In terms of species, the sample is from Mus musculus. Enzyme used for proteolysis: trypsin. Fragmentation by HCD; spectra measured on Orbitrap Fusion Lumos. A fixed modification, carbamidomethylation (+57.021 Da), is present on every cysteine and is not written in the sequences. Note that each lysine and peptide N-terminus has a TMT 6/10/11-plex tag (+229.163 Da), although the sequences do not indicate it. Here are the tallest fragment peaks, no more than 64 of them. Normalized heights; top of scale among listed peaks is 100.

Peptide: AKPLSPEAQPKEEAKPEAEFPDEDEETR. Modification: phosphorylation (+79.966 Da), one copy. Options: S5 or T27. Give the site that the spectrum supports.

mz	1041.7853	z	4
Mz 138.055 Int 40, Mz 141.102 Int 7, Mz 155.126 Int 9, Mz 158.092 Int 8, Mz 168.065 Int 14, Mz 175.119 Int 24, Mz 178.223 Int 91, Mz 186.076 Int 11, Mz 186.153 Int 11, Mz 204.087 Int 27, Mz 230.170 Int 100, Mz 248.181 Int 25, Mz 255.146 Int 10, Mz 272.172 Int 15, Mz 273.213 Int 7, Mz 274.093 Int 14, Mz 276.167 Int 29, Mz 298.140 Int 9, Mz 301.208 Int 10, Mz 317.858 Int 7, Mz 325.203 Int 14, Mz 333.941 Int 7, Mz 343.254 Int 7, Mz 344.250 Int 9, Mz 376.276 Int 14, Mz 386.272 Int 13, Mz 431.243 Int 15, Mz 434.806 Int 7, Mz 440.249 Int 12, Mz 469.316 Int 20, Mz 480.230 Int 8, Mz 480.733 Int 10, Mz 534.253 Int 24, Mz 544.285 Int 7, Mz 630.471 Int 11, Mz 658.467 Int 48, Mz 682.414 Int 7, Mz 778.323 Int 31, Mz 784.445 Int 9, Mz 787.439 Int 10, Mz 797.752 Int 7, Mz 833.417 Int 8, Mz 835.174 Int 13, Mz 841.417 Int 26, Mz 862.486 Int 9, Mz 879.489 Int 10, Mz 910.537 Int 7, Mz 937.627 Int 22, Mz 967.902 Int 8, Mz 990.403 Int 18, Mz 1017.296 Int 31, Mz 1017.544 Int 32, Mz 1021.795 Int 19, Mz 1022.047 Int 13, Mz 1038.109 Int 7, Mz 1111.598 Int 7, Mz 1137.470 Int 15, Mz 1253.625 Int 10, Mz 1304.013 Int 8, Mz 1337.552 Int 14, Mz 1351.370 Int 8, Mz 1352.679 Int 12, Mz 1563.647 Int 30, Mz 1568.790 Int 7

The peptide is AKPLS[+79.9663]PEAQPKEEAKPEAEFPDEDEETR, with the modification on S5. Putting the modification on S5 matches y2 at 276.167, y6 at 778.323 and y13 at 1563.647; putting it on T27 does not.

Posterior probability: 0.99
Peak identities: y1-NH3 (158.092) | y1 (175.119) | tag ion (230.170) | a1 (273.213) | y2 (276.167) | int(PEA) (298.140) | b1 (301.208) | b4^2+ (434.806) | b5-H3PO4^2+ (469.316) | y4 (534.253) | a2 (630.471) | b2 (658.467) | y6 (778.323) | int(PKEEA) (784.445) | b5-H3PO4 (937.627) | y8 (990.403) | p-H3PO4^4+ (1017.296) | p-H3PO4^4+ M+1 (1017.544) | b13-H3PO4^2+ (1038.109) | y9 (1137.470) | y11 (1337.552) | y19^2+ (1352.679) | y13 (1563.647)